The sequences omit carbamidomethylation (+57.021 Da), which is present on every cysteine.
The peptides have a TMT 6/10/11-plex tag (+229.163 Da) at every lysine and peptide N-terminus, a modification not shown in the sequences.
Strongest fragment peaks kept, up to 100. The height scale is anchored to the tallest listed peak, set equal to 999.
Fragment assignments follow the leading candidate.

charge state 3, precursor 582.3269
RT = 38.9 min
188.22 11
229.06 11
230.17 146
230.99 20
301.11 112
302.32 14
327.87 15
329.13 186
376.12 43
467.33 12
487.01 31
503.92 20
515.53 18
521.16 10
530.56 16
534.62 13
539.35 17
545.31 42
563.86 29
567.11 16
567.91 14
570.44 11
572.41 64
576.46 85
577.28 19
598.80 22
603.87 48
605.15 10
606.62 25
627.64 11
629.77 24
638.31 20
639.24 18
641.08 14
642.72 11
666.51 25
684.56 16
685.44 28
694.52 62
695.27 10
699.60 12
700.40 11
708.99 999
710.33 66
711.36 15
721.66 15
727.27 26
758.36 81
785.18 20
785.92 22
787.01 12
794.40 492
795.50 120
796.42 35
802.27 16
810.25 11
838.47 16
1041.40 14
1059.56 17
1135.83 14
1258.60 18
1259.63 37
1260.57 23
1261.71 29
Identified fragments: 376.12: y1 +K; 487.01: y6++; 603.87: y8++ +FS; 708.99: y10++ +PL; 329.13: b1 +V; 685.44: b10++; 301.11: a1; 576.46: p-H2O+++
Candidate peptides:
1. VPLFSPNFSEK with a sodium ion in place of a proton (+21.982 Da) (unlocalised) (highly likely, 85%)
2. none of these (less likely, 15%)
Source protein: Zinc phosphodiesterase ELAC protein 2 (ELAC2, Q9BQ52); Position in protein: 732-742; Taxon: Homo sapiens; Precursor neutral mass: 1743.959 Da

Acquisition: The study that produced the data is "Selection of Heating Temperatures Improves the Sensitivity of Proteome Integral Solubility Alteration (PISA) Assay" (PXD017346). Material from Homo sapiens was analysed. Sample conditions: material: cell line lysate. The proteins had been digested by trypsin. Spectra from Orbitrap Fusion, fragmentation method CID. Fragment m/z values are accurate only to about 0.5.